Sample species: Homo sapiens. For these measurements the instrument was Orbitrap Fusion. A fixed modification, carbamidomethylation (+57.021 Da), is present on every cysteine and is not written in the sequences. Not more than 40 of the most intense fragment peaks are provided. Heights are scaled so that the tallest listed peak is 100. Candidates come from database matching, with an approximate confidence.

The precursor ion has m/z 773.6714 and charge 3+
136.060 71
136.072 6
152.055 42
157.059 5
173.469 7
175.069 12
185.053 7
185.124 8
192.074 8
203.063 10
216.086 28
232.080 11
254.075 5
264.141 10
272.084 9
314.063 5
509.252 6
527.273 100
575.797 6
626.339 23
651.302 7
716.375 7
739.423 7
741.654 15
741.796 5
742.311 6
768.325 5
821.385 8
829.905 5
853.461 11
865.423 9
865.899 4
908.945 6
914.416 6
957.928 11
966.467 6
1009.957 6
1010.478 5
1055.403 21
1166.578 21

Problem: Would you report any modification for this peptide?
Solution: Yes. What should be reported: a heavy SILAC label on R9, phosphorylation on T11 and a heavy SILAC label on R22.

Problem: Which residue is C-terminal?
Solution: R, arginine.

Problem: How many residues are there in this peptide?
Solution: It has 22 residues.

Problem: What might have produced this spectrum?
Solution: DSSDSADGR(+10)AT(ph)PSENLVPSSAR(+10) [95%]

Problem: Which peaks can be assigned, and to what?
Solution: 175.07 -> a2, 185.05 -> b2-H2O, 185.12 -> y1, 203.06 -> b2, 264.14 -> y5(2+), 272.08 -> b3-H2O, 527.27 -> y5, 626.34 -> y6, 739.42 -> y7, 741.80 -> b15-H3PO4(2+), 821.39 -> y15(2+), 829.91 -> y16-H3PO4(2+), 853.46 -> y8, 865.42 -> y17-H3PO4(2+), 908.95 -> y18-H3PO4(2+), 914.42 -> y17(2+), 957.93 -> y18(2+), 1055.40 -> b11-H3PO4, 1166.58 -> y11